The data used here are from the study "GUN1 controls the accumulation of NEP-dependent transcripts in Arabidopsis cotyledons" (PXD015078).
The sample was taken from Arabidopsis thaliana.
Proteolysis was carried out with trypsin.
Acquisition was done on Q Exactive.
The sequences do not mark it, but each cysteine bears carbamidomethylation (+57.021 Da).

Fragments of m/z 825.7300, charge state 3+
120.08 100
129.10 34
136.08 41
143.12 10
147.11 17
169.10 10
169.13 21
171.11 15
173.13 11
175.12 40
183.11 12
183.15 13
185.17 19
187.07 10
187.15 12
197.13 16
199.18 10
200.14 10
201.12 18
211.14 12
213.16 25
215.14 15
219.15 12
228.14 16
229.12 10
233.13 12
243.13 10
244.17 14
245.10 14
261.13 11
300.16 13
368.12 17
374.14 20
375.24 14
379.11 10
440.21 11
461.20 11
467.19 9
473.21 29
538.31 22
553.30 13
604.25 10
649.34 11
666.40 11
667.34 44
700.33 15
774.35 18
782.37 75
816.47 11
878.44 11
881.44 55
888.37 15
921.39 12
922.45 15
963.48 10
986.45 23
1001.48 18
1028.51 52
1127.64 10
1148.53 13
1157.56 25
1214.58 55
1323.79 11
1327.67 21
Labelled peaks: 175.12 y1+, 375.24 y3+, 538.31 y4+, 667.34 y5+, 782.37 y6+, 881.44 y7+, 1028.51 y8+, 1157.56 y9+, 1214.58 y10+, 1327.67 y11+, 228.14 b3+, 700.33 b7+, 1001.48 b10+, 1148.53 b11+, 649.34 y5-H2O+, 200.14 a3+, 143.12 int(GL-CO), 169.13 int(VP-CO), 171.11 int(GL), 173.13 int(TV-CO), 183.11 int(TV-H2O), 187.07 int(GE), 197.13 int(VP), 201.12 int(TV), 229.12 int(EV), 233.13 int(LM(ox)-CO), 245.10 int(PM(ox)), 261.13 int(LM(ox)), 300.16 int(LGE), 374.14 int(PM(ox)E), 473.21 int(VPM(ox)E), 604.25 int(PM(ox)EVM), 120.08 imm F, 136.08 imm Y
Suggested sequence: AGVPM(ox)EVMGLM(ox)LGEFVDEYTVR
Match confidence: probable
Alternative assignments: AGVPMEVM(ox)GLM(ox)LGEFVDEYTVR, unlikely
PTMs: oxidation on M5 and oxidation on M11; Elemental formula: C108H171N25O35S3; Theoretical neutral mass: 2474.1532 Da; Error: +6.1 ppm; Share of listed intensity explained: 67%; Bond coverage: 13 of 21; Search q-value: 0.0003; Source protein: 26S proteasome non-ATPase regulatory subunit 14 homolog (RPN11, Q9LT08); Protein positions: 46-67; Species: Arabidopsis thaliana; Measured neutral mass: 2474.168 Da; Order not shown by the fragments: A1-V3, P4-V7, M8-L10, T20-V21